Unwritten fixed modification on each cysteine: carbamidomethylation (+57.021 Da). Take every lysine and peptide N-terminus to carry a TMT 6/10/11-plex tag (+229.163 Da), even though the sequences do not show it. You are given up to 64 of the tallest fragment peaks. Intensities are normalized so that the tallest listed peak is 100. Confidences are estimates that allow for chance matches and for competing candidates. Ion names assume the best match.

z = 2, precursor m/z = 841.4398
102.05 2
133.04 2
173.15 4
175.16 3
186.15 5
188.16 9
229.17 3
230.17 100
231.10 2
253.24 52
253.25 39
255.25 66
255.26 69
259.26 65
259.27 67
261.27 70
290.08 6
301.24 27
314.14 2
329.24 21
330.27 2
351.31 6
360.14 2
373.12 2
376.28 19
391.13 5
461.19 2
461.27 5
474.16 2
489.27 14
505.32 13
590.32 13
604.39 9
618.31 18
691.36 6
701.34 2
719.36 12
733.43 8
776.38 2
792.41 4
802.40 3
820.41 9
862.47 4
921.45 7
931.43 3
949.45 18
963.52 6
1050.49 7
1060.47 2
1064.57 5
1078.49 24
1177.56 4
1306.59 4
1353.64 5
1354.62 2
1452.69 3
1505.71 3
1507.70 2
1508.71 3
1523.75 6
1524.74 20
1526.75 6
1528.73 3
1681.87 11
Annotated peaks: 376.28 y1, 505.32 y2, 604.39 y3, 733.43 y4, 862.47 y5, 963.52 y6, 1064.57 y7, 1353.64 y9, 329.24 b1, 489.27 b2, 618.31 b3, 719.36 b4, 820.41 b5, 949.45 b6, 1078.49 b7, 1177.56 b8, 701.34 b4-H2O, 802.40 b5-H2O, 931.43 b6-H2O, 1060.47 b7-H2O, 301.24 a1, 461.27 a2, 590.32 a3, 691.36 a4, 792.41 a5, 921.45 a6, 1050.49 a7, 1681.87 parent, 360.14 TEE internal, 373.12 CET-H2O internal, 391.13 CET internal, 461.19 ETTE internal, 102.05 Imm-E, 133.04 Imm-C(cam), 230.17 cleaved tag
Best hit: VCETTEEVEK, probability 99%
Precursor mass error: +0.3 ppm; Backbone bonds with an ion: 9 of 9; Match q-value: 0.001; Protein match: Succinate--CoA ligase [ADP-forming] subunit beta, mitochondrial (MGAL_10B061959, A0A8B6DSZ3); Organism: Mytilus galloprovincialis; Precursor neutral mass: 1680.865 Da; Residues the ladder does not order: none

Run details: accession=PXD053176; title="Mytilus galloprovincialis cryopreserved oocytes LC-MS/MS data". The sample was prepared from Mytilus galloprovincialis. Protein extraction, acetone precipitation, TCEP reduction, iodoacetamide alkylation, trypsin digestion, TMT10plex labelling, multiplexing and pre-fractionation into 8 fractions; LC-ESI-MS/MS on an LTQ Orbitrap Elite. Protease used: trypsin. The instrument used was LTQ Orbitrap Elite.